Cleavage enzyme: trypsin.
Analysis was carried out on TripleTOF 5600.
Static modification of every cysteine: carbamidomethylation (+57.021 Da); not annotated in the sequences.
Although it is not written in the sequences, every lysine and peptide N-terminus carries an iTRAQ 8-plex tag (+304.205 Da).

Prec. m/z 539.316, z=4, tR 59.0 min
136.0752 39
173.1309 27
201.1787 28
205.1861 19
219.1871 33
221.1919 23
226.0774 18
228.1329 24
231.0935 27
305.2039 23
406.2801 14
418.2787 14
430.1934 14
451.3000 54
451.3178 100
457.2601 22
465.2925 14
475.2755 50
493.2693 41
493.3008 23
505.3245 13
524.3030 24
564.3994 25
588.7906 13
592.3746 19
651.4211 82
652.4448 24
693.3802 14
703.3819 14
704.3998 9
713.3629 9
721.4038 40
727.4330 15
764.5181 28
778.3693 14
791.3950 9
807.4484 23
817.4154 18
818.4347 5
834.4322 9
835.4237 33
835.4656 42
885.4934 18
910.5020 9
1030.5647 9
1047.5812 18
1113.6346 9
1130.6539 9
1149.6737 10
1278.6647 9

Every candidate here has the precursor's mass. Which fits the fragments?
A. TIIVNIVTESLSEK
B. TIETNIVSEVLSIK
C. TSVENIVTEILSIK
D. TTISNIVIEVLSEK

(C)
Count the b and y ions that match: 1 for A, 4 for B, 9 for C and 1 for D.

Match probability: 99%
Peak identities: 451.3178 y1, 564.3994 y2, 651.4211 y3, 764.5181 y4, 493.3008 b2, 592.3746 b3, 721.4038 b4, 835.4656 b5, 1047.5812 b7, 475.2755 b2-H2O, 703.3819 b4-H2O, 817.4154 b5-H2O, 818.4347 b5-NH3, 1030.5647 b7-NH3, 1130.6539 b8-H2O, 465.2925 a2, 807.4484 a5, 228.1329 int. NI, 231.0935 int. TE, 430.1934 int. SVEN, 457.2601 int. TEIL